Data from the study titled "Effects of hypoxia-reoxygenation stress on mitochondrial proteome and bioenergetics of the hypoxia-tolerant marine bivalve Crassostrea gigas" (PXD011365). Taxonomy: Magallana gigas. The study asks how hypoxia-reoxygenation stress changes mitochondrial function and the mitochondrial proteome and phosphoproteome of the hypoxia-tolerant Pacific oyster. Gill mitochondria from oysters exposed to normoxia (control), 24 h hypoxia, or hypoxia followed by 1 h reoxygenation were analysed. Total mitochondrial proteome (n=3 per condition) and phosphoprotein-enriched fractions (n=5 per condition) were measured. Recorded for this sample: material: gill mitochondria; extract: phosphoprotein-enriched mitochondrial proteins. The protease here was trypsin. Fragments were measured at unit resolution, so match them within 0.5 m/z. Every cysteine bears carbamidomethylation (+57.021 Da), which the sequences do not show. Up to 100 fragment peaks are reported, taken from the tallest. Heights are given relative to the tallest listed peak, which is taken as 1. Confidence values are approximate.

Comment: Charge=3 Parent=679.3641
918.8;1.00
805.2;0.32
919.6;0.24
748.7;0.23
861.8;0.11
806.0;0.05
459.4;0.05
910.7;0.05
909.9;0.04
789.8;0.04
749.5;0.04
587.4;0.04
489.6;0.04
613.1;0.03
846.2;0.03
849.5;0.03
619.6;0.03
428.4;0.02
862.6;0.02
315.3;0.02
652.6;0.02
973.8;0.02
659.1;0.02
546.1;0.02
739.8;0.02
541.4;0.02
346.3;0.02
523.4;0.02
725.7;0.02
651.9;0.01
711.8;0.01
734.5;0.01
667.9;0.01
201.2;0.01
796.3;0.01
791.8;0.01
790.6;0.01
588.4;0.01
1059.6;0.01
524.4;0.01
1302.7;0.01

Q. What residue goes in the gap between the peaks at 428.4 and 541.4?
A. Subtraction gives 113.0, which matches the residue mass of leucine or isoleucine (L/I) (113.1).

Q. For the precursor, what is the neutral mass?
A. 2035.070 Da, which is the difference m/z − 1.00728 multiplied by 3.

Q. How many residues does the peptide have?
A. Residue count: 17.

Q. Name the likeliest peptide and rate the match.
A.
  TVNLIEEFIKDFQLNGR, very strong

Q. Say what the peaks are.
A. 459.4 -> y4+ | 587.4 -> y5+ | 734.5 -> y6+ | 849.5 -> y7+ | 489.6 -> y8++ | 619.6 -> y10++ | 748.7 -> y12++ | 805.2 -> y13++ | 861.8 -> y14++ | 918.8 -> y15++ | 613.1 -> y15+++ | 201.2 -> b2+ | 315.3 -> b3+ | 428.4 -> b4+ | 541.4 -> b5+ | 789.8 -> b13++ | 846.2 -> b14++ | 588.4 -> y5+ iso1

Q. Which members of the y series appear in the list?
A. y4, y5, y6, y7, y8, y10, y12, y13, y14 and y15.

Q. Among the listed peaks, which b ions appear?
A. b2, b3, b4, b5, b13 and b14.